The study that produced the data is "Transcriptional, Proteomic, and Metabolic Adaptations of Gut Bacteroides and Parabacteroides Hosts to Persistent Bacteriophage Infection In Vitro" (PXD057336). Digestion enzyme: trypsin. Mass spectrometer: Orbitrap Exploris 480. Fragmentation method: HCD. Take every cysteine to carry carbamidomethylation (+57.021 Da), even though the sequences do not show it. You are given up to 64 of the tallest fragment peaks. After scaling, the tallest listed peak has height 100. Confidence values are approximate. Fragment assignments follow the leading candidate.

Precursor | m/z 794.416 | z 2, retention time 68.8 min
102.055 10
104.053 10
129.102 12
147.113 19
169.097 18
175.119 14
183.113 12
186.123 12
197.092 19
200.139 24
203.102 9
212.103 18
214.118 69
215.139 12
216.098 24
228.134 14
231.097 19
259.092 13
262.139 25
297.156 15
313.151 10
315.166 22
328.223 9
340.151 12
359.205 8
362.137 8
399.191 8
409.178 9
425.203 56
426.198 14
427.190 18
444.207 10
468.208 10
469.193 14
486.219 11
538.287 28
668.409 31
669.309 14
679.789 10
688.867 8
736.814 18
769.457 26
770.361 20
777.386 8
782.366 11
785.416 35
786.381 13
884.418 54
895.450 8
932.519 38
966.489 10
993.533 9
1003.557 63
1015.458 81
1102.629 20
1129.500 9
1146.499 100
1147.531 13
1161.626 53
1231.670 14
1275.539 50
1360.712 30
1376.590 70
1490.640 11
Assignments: [(175.119, "y1"), (359.205, "y3"), (668.409, "y6"), (769.457, "y7"), (932.519, "y8"), (1003.557, "y9"), (1102.629, "y10"), (1231.670, "y11"), (1360.712, "y12"), (228.134, "b2"), (486.219, "b4"), (340.151, "b3-NH3"), (468.208, "b4-H2O"), (469.193, "b4-NH3"), (200.139, "a2"), (785.416, "precursor-H2O++"), (102.055, "imm. E")]
Sequence: QVEEVAYTPVISPR
Assignment confidence: 0.90
Alternatives: none
Modified residues: none
Monoisotopic mass: 1586.8304 Da
Matched intensity: 26%
Bonds covered: 9 of 13
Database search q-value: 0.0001
Observed mass: 1586.817 Da
Probably co-isolated: VNTEMMNTMIYDK (2+), giving y1 147.113, b2 214.118, y2 262.139, b3 315.166, y3 425.203, b4 444.207, y4 538.287, y7 884.418, y8 1015.458, y9 1146.499, y10 1275.539, y11 1376.590, y12 1490.640